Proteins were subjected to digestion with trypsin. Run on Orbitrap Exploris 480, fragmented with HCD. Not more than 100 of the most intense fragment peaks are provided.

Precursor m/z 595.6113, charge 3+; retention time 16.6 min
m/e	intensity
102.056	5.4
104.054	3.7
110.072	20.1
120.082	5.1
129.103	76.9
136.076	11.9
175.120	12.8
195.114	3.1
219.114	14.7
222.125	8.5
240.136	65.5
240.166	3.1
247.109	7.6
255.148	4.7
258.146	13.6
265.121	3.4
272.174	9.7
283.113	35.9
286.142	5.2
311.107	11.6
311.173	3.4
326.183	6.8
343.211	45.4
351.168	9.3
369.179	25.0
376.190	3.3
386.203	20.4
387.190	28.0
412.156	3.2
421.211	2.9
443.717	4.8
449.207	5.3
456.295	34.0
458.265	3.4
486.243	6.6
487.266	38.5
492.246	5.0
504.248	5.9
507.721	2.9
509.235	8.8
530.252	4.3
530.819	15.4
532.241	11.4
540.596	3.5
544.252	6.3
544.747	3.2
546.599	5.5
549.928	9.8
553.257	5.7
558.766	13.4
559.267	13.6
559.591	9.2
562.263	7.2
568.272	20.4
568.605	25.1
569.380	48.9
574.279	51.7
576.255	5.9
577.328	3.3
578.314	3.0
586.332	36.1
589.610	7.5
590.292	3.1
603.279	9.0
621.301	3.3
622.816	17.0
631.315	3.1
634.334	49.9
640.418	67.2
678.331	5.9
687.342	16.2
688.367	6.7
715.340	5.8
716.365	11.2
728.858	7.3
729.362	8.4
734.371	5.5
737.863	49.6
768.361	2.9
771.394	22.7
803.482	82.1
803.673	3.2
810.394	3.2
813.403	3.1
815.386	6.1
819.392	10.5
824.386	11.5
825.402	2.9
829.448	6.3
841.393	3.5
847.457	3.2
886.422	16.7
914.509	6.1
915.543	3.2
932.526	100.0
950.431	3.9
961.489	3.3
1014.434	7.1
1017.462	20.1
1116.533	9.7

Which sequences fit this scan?
M(+15.99)YTEKVMDHFTNPR
Confidence in the match: confident, 99%

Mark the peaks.
175.120 (y_1), 272.174 (y_2), 487.266 (y_4), 634.334 (y_5), 771.394 (y_6), 386.203 (y_6 2+), 886.422 (y_7), 443.717 (y_7 2+), 1017.462 (y_8), 509.235 (y_8 2+), 1116.533 (y_9), 558.766 (y_9 2+), 622.816 (y_10 2+), 687.342 (y_11 2+), 737.863 (y_12 2+), 492.246 (y_12 3+), 819.392 (y_13 2+), 546.599 (y_13 3+), 311.107 (b_2), 412.156 (b_3), 768.361 (b_6), 1014.434 (b_8), 507.721 (b_8 2+), 576.255 (b_9 2+), 255.148 (y_2-NH3), 678.331 (y_11-H2O 2+), 728.858 (y_12-H2O 2+), 810.394 (y_13-H2O 2+), 247.109 (b_2-CH4SO), 950.431 (b_8-CH4SO), 283.113 (a_2), 574.279 (parent-CH4SO 3+), 589.610 (parent-H2O 3+), 458.265 (internal-TEKV), 102.056 (imm E), 104.054 (imm M), 110.072 (imm H), 120.082 (imm F), 136.076 (imm Y), 559.267 (y_9 2+ M+1), 729.362 (y_12-H2O 2+ M+1)
Further peaks fit a co-eluting peptide: EKEYALLPAR, 2+, precursor 595.34. Ions: 258.146 (b_2), 343.211 (y_3), 387.190 (b_3), 456.295 (y_4), 569.380 (y_5), 640.418 (y_6), 734.371 (b_6), 803.482 (y_7), 847.457 (b_7), 932.526 (y_8)